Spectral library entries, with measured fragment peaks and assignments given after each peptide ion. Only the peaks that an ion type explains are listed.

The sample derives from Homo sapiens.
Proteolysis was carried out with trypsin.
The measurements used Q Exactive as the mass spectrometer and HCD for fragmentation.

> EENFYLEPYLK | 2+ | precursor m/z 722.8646
102.056	259	a1
120.082	635	imm(F)
129.104	999	y1-18
130.088	158	y1-17
136.077	389	imm(Y)
147.115	350	y1
231.101	126	a2
241.085	125	b2-18
259.096	93	b2
260.201	182	y2
355.125	224	b3-18
373.145	94	b3
520.317	426	y4
631.337	123	y5-18
649.356	96	y5
762.440	199	y6
925.509	260	y7
Match confidence: high, 99%

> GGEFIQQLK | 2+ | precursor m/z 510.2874
84.045	127	imm(E-18)
84.082	333	imm(K-17)
86.097	999	imm(L/I)
87.056	145	a2
101.072	65	imm(Q)
102.056	423	imm(E)
115.052	308	b2
120.082	616	imm(F)
129.104	856	y1-18
130.087	237	y1-17
147.114	490	y1
187.074	63	GE internal
216.099	73	a3
242.153	57	IQ internal
260.201	61	y2
277.122	61	EF internal
388.261	86	y3
391.166	70	b4
498.307	76	y4-18
499.294	198	y4-17
516.320	204	y4
629.406	290	y5
776.470	229	y6
Match confidence: high, 99%

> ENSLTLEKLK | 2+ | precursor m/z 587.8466
84.045	107	imm(E-18)
84.082	204	imm(K-17)
86.097	999	imm(L/I)
87.056	131	imm(N)
102.056	142	a1
129.104	308	y1-18
130.088	137	y1-17
147.115	259	y1
216.100	342	a2
226.082	140	b2-18
244.095	471	b2
260.200	106	y2
517.344	125	y4
630.418	85	y5
731.468	124	y6
931.582	281	y8
Match confidence: high, 99%